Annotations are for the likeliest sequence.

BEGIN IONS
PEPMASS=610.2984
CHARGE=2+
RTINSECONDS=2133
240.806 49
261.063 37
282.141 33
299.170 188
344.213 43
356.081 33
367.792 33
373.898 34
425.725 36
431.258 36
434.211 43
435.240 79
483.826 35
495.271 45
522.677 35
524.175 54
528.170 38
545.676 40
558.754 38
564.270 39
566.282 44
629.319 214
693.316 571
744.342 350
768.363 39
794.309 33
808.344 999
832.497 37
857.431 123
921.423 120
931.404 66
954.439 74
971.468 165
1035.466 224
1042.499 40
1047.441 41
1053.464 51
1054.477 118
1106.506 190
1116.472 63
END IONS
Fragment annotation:
435.240  y3 +M[+15.9949]LR
564.270  y4 +E
693.316  y5 +E
808.344  y6 +D
921.423  y7 +I
1035.466  y8 +N
1106.506  y9 +A
299.170  b3 +LAN
629.319  y5-CH4SO
744.342  y6-CH4SO
857.431  y7-CH4SO
971.468  y8-CH4SO
282.141  b3-NH3
Proposed peptide: LANIDEEM[+15.9949]LR (prob. 0.99)
Precursor error: -7.5 ppm | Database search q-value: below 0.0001 | Protein's organism: Bos taurus

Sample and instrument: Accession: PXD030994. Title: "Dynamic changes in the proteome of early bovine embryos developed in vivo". Sample from Bos taurus. Embryo pools lysed, reduced, alkylated and Trypsin/LysC digested with PreOmics iST kit; one embryo-equivalent (~300 ng) on Aurora C18 nanoLC column, 120 min gradient, timsTOF Pro DDA-PASEF; spectral counting quantification. Proteolysis was carried out with trypsin. Instrument = timsTOF Pro.